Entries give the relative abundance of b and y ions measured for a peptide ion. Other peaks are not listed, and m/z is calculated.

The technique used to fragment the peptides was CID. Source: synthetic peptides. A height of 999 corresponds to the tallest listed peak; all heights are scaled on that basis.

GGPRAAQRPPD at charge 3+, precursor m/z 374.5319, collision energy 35
115.050 (42) (b2)
184.606 (4) (b4++)
212.103 (3) (b3)
220.124 (14) (b5++)
231.098 (10) (y2)
242.629 (8) (y4++)
255.643 (310) (b6++)
306.659 (90) (y5++)
319.672 (124) (b7++)
328.150 (113) (y3)
342.177 (46) (y6++)
368.204 (91) (b4)
397.723 (323) (b8++)
439.241 (32) (b5)
446.249 (67) (b9++)
455.746 (28) (y8++)
484.251 (195) (y4)
494.775 (5) (b10++)
504.273 (999) (y9++)
510.278 (68) (b6)
532.783 (1) (y10++)
612.310 (185) (y5)
638.337 (5) (b7)
683.347 (9) (y6)
754.384 (2) (y7)

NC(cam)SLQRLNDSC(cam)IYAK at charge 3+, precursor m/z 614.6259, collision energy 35
191.110 (2) (y3++)
218.150 (12) (y2)
275.081 (132) (b2)
362.113 (23) (b3)
371.184 (29) (y6++)
380.182 (28) (b6++)
381.213 (37) (y3)
436.724 (48) (b7++)
475.197 (34) (b4)
485.719 (39) (y8++)
493.745 (62) (b8++)
494.297 (54) (y4)
542.261 (51) (y9++)
551.259 (120) (b9++)
594.775 (160) (b10++)
603.255 (350) (b5)
620.311 (35) (y10++)
654.328 (40) (y5)
674.790 (31) (b11++)
684.340 (216) (y11++)
731.332 (57) (b12++)
740.882 (156) (y12++)
741.360 (230) (y6)
759.357 (18) (b6)
784.398 (999) (y13++)
812.864 (56) (b13++)
848.383 (55) (b14++)
856.387 (104) (y7)
864.414 (66) (y14++)
872.441 (32) (b7)
970.430 (52) (y8)
986.484 (12) (b8)
1083.514 (20) (y9)
1101.511 (17) (b9)
1239.615 (1) (y10)

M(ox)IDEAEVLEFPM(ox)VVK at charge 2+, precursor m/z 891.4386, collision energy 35
261.127 (18) (b2)
345.250 (21) (y3)
376.154 (45) (b3)
433.228 (2) (y7++)
489.770 (15) (y8++)
492.285 (17) (y4)
505.196 (76) (b4)
539.304 (2) (y9++)
576.233 (106) (b5)
589.338 (796) (y5)
639.344 (13) (y11++)
705.276 (156) (b6)
736.406 (999) (y6)
761.379 (6) (y13++)
804.344 (512) (b7)
817.921 (8) (y14++)
865.449 (803) (y7)
917.428 (305) (b8)
978.533 (915) (y8)
1046.471 (612) (b9)
1077.601 (359) (y9)
1193.539 (526) (b10)
1206.644 (297) (y10)
1277.681 (146) (y11)
1290.592 (16) (b11)
1406.724 (50) (y12)
1437.628 (16) (b12)
1521.750 (126) (y13)
1536.696 (78) (b13)
1634.835 (1) (y14)
1635.764 (125) (b14)